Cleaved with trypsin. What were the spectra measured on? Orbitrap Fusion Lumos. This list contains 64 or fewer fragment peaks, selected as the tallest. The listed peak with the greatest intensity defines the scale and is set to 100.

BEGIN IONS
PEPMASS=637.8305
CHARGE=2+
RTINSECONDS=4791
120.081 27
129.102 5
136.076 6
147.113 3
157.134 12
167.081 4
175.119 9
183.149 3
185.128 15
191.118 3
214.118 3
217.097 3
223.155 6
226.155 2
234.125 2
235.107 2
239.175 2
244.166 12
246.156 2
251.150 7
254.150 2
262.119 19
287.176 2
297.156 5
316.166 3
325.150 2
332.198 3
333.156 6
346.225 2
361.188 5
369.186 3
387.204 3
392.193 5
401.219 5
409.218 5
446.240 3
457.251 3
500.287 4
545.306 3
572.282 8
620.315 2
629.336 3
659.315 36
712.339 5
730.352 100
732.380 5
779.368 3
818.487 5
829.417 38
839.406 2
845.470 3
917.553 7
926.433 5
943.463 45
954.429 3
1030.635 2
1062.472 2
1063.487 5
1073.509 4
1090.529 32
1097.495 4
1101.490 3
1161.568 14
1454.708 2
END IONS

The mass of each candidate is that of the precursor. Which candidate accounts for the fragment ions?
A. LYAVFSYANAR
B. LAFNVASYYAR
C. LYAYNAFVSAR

The answer is B. In terms of matched b and y ions, the counts are 3 for A, 14 for B and 3 for C.

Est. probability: 99%
Fragment assignments: y1 175.119, y2 246.156, y3 409.218, y4 572.282, y5 659.315, y6 730.352, y7 829.417, y8 943.463, y9 1090.529, y10 1161.568, b2 185.128, b3 332.198, b4 446.240, b5 545.306, y3-17 392.193, y6-18 712.339, y8-17 926.433, y9-17 1073.509, a2 157.134, int NV 214.118, int FN-28 234.125, int YA 235.107, int FN 262.119, int AFN 333.156, int FNV 361.188, imm. F 120.081, imm. Y 136.076